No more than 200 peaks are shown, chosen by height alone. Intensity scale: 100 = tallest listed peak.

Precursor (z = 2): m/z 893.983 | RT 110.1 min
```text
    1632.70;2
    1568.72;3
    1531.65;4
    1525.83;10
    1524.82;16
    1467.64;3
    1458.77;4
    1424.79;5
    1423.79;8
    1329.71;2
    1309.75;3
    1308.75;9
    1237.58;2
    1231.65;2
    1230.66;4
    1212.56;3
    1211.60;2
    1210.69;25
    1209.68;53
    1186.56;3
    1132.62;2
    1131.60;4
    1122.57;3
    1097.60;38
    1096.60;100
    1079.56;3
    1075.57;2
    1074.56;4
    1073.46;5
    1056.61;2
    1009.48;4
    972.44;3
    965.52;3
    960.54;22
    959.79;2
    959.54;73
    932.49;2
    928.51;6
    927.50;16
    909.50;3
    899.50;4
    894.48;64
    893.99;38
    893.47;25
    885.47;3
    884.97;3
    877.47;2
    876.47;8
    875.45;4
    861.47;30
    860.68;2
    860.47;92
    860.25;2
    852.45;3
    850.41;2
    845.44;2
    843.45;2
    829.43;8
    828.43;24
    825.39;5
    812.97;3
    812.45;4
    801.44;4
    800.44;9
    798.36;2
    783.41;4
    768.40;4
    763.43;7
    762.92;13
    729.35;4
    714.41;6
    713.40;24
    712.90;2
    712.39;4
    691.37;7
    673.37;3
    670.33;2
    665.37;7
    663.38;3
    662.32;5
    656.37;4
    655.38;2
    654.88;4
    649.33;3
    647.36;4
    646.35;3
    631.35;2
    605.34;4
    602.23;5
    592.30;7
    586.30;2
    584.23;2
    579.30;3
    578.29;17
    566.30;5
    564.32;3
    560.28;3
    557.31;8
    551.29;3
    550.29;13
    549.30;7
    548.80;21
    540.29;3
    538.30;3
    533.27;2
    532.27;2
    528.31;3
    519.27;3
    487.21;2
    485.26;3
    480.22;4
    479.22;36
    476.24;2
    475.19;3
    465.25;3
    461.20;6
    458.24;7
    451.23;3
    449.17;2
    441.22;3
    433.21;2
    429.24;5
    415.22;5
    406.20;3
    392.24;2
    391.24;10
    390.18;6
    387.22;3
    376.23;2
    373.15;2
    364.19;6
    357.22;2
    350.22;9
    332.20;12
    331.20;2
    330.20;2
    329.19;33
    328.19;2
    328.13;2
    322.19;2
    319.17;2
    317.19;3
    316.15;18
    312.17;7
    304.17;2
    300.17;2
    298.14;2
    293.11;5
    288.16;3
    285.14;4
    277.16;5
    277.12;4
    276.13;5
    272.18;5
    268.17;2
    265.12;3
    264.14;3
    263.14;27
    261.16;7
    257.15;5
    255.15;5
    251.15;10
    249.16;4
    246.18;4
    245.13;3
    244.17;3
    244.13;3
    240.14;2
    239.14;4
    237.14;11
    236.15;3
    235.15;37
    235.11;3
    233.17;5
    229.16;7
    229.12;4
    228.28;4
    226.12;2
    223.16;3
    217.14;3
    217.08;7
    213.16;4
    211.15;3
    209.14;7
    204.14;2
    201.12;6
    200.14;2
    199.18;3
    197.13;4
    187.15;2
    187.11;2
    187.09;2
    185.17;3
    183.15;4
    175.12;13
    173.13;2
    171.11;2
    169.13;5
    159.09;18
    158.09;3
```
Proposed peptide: YVTDVLHVFGVVEGPR [0.99]
Mods: none
Formula: C83H127N21O23
Share of listed intensity explained: 75%
Bond coverage: 15 of 15
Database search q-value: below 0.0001
Order not fixed by the main ion series: none
What each peak is: y1-NH3 = 158.09; internal VT-CO = 173.13; y1 = 175.12; internal VL-CO = 185.17; internal VT = 201.12; internal HV-CO = 209.14; internal VL = 213.16; internal TD = 217.08; internal LH-CO = 223.16; internal VE = 229.12; a2 = 235.15; a2+i = 236.15; internal HV = 237.14; b2-H2O = 245.13; internal LH = 251.15; y2-NH3 = 255.15; b2 = 263.14; b2+i = 264.14; y2 = 272.18; internal VTD-H2O = 298.14; internal VFG = 304.17; y3-NH3 = 312.17; internal VTD = 316.15; internal DVL = 328.19; y3 = 329.19; y3+i = 330.20; internal VLH = 350.22; b3 = 364.19; internal VTDV = 415.22; internal TDVL = 429.24; y4-NH3 = 441.22; a4 = 451.23; y4 = 458.24; b4-H2O = 461.20; internal DVLH = 465.25; b4 = 479.22; b4+i = 480.22; y10-NH3²⁺ = 540.29; y10²⁺ = 548.80; y10²⁺+i = 549.30; a5 = 550.29; a5+i = 551.29; y5 = 557.31; b5-H2O = 560.28; b10²⁺ = 566.30; b5 = 578.29; y11²⁺ = 605.34; y12²⁺ = 654.88; y12²⁺+i = 655.38; y6 = 656.37; a6 = 663.38; b12²⁺ = 665.37; b6-H2O = 673.37; b6 = 691.37; y13²⁺ = 712.39; y7 = 713.40; y7+i = 714.41; y14²⁺ = 762.92; y14²⁺+i = 763.43; a7 = 800.44; a7+i = 801.44; y15²⁺ = 812.45; b7 = 828.43; b7+i = 829.43; y8-NH3 = 843.45; y8 = 860.47; y8+i = 861.47; prec-H2O²⁺ = 884.97; prec-H2O²⁺+i = 885.47; prec²⁺ = 893.99; prec²⁺+i = 894.48; a8 = 899.50; b8-H2O = 909.50; b8 = 927.50; b8+i = 928.51; y9 = 959.54; y9+i = 960.54; b9 = 1074.56; b9+i = 1075.57; y10-NH3 = 1079.56; y10 = 1096.60; y10+i = 1097.60; b10 = 1131.60; y11 = 1209.68; y11+i = 1210.69; b11 = 1230.66; y12 = 1308.75; y12+i = 1309.75; y13 = 1423.79; y13+i = 1424.79; b13 = 1458.77; y14 = 1524.82; y14+i = 1525.83

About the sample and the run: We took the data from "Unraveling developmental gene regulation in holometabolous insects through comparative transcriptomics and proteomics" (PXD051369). Sample organism: Bombyx mori. Proteins were subjected to digestion with trypsin. Note that the data were acquired on Orbitrap Exploris 480 with HCD fragmentation.